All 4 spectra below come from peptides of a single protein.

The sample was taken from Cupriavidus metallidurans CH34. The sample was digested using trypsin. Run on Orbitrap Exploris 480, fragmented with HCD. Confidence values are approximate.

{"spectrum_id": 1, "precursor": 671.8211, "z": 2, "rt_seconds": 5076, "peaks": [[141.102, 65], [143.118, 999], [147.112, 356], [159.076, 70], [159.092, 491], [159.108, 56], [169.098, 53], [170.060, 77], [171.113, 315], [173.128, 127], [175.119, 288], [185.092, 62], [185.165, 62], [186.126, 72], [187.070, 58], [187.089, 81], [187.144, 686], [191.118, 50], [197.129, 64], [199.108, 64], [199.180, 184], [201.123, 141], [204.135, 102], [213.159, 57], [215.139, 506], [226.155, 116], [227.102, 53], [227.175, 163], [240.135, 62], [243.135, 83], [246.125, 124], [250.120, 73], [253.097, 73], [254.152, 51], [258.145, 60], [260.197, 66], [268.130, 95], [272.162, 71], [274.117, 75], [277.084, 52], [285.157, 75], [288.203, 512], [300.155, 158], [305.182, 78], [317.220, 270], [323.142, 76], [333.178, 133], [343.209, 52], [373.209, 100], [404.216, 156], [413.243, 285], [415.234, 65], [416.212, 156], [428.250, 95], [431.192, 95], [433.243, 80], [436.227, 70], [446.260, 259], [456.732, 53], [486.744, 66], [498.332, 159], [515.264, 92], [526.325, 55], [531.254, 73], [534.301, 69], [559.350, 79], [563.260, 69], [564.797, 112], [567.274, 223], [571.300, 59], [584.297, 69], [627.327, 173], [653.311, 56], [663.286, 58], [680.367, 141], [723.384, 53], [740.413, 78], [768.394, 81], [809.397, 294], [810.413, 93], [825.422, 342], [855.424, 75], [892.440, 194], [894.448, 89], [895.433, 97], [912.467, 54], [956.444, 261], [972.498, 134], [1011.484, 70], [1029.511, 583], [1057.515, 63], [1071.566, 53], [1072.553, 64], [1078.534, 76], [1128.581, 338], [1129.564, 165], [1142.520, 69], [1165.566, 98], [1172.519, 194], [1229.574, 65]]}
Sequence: ISWM(ox)EIYAGEK [0.99]
Peak labels: y1 at 147.112; W immonium at 159.092; a2 at 173.128; b2 at 201.123; y2-H2O at 258.145; y3 at 333.178; y4 at 404.216; y9-NH3++ at 563.260; y5 at 567.274; b5 at 663.286; y6 at 680.367; y7 at 809.397; y8-CH4SO at 892.440; y8 at 956.444; y9 at 1142.520; y10 at 1229.574

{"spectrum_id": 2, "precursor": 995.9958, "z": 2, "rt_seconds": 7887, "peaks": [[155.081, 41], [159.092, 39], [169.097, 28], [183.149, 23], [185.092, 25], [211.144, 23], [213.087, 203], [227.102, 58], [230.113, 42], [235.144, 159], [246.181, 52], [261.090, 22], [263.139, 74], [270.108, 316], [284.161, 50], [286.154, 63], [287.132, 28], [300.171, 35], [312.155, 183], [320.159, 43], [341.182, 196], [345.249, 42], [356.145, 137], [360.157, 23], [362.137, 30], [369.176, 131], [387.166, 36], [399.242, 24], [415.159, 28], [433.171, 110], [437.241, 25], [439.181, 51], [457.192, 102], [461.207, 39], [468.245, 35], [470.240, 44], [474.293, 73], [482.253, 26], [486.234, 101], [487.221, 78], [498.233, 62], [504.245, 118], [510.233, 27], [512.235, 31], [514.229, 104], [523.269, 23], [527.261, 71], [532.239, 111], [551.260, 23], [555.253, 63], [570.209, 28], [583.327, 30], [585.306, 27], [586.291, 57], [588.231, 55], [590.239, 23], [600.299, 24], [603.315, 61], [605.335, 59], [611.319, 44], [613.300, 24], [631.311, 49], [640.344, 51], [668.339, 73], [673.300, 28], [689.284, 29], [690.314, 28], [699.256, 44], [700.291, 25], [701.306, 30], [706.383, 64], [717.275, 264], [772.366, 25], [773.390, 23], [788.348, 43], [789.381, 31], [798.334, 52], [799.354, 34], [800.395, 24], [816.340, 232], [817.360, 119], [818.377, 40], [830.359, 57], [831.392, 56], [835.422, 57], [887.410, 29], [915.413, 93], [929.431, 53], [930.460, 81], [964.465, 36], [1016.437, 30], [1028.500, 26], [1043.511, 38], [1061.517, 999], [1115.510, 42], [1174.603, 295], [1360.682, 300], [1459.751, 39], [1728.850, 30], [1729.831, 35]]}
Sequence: VYGPDVWLPEETMEVVK [0.99]
Peak labels: W immonium at 159.092; a2 at 235.144; y2 at 246.181; b2 at 263.139; int GPD at 270.108; int PDV at 312.155; b3 at 320.159; y3 at 345.249; int PEE at 356.145; int MEV at 360.157; int ETM at 362.137; int GPDV at 369.176; int VWL at 399.242; int YGPD at 433.171; int PEET at 457.192; int TMEV at 461.207; y4 at 474.293; int PDVW at 498.233; a5 at 504.245; b5-H2O at 514.229; b5 at 532.239; int PEETM at 588.231; a6 at 603.315; y5 at 605.335; int PDVWL at 611.319; b6-H2O at 613.300; b6 at 631.311; y6 at 706.383; int PEETME at 717.275; y7 at 835.422; y8 at 964.465; y9-H2O at 1043.511; y9 at 1061.517; y10 at 1174.603; y11 at 1360.682; y12 at 1459.751; y15 at 1728.850

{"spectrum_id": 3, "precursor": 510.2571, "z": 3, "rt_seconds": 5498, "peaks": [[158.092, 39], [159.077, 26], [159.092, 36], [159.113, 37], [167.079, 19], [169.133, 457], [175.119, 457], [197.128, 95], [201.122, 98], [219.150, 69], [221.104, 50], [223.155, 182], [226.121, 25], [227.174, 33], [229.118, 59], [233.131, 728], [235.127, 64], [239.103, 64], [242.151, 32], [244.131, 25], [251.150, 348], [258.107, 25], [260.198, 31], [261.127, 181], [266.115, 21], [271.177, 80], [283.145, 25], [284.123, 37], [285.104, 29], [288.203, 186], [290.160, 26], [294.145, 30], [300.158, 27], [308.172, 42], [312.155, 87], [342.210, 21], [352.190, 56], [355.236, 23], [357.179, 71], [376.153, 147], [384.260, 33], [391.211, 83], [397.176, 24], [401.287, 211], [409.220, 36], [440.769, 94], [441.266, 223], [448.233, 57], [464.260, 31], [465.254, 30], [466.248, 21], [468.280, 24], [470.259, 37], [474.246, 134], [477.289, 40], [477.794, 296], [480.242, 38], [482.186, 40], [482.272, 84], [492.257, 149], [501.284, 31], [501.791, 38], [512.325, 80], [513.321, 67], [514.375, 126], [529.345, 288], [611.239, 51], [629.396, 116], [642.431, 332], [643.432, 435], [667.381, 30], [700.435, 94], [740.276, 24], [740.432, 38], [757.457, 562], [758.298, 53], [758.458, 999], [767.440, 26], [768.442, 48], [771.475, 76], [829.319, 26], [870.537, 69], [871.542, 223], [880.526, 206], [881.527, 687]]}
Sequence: HM(ox)GWTEAADLIIR [0.99]
Peak labels: y1-NH3 at 158.092; W immonium at 159.092; y1 at 175.119; b2-CH4SO at 221.104; y2-NH3 at 271.177; b2 at 285.104; y2 at 288.203; y6-NH3++ at 342.210; y3-NH3 at 384.260; y3 at 401.287; y9++ at 501.284; y4 at 514.375; b5-H2O at 611.239; y5 at 629.396; y6 at 700.435; b6-H2O at 740.276; b6 at 758.298; y7 at 771.475; b7 at 829.319
Apparently also in the isolation window: M(ox)LDIQLLR, charge 2, m/z 509.29; its peaks: b2 at 261.127; b3 at 376.153; y4 at 529.345; y5 at 642.431; y6 at 757.457; y7 at 870.537

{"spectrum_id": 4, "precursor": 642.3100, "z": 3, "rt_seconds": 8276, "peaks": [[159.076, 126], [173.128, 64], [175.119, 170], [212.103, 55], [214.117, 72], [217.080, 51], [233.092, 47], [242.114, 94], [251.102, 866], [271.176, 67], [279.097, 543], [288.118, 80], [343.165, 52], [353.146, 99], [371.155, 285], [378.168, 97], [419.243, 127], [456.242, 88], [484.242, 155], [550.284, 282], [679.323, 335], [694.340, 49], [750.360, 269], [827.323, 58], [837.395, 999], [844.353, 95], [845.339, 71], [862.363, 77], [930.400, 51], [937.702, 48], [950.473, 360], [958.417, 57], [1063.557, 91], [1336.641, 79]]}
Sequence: DYVNPGSEILSAEMMLR [0.99]
Peak labels: int SA at 159.076; y1 at 175.119; int NP at 212.103; int VN at 214.117; int SE at 217.080; int PGS at 242.114; a2 at 251.102; y2-NH3 at 271.176; b2 at 279.097; int SAE at 288.118; int PGSE at 371.155; b3 at 378.168; y3 at 419.243; int PGSEI at 484.242; y4 at 550.284; y5 at 679.323; y6 at 750.360; y7 at 837.395; b8-H2O at 844.353; b8-NH3 at 845.339; b8 at 862.363; y8 at 950.473; b9-NH3 at 958.417; y9 at 1063.557; y12 at 1336.641

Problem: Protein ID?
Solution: Isocitrate dehydrogenase [NADP] (icd, Q1LJA8).

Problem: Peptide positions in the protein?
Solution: ISWMEIYAGEK (63-73), VYGPDVWLPEETMEVVK (77-93), DYVNPGSEILSAEMMLR (349-365), HMGWTEAADLIIR (366-378).

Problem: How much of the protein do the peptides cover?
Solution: Of the 416 residues in the protein, the peptides cover 58, or 14%.